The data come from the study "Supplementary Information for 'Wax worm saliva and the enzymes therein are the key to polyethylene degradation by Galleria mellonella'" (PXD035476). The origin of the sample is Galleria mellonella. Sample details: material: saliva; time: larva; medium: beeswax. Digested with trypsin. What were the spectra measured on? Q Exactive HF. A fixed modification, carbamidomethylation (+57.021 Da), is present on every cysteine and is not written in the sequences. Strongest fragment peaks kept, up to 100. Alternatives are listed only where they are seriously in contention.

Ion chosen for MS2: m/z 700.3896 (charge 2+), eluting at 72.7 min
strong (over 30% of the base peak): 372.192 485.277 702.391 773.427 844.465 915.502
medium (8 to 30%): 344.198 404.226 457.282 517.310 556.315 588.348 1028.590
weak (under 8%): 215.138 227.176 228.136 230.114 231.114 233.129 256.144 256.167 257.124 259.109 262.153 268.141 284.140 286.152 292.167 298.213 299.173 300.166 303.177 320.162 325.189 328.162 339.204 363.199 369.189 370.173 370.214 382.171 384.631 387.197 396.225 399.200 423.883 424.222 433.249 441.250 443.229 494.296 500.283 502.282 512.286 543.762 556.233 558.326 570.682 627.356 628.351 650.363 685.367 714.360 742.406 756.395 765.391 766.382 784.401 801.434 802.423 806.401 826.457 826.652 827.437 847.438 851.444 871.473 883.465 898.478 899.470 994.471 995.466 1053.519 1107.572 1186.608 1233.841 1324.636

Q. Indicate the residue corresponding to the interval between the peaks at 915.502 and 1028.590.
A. Here the gap is 113.088, a match for leucine or isoleucine (L/I) with its residue mass of 113.084.

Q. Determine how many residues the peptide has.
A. It has 13 residues.

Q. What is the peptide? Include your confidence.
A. [Gln->pyro-Glu]-QFLLAAANAITQR (prob. 0.99)

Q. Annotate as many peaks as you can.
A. 303.177 -> y2, 404.226 -> y3, 517.310 -> y4, 588.348 -> y5, 702.391 -> y6, 773.427 -> y7, 844.465 -> y8, 915.502 -> y9, 1028.590 -> y10, 259.109 -> b2, 372.192 -> b3, 485.277 -> b4, 556.315 -> b5, 627.356 -> b6, 883.465 -> b9, 286.152 -> y2-17, 387.197 -> y3-17, 500.283 -> y4-17, 685.367 -> y6-17, 756.395 -> y7-17, 826.457 -> y8-18, 827.437 -> y8-17, 898.478 -> y9-17, 231.114 -> a2, 344.198 -> a3, 457.282 -> a4, 215.138 -> IT internal, 227.176 -> LL internal, 230.114 -> TQ internal, 256.167 -> LAA internal, 257.124 -> AAN internal, 298.213 -> LLA internal, 299.173 -> NAI internal, 328.162 -> AAAN internal

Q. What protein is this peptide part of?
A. Apolipophorin (Q68YP1), residues 1479 to 1491; the same sequence is also encoded elsewhere (other genes: 1).

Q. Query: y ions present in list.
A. y2, y3, y4, y5, y6, y7, y8, y9 and y10.

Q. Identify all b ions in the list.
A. b2, b3, b4, b5, b6 and b9.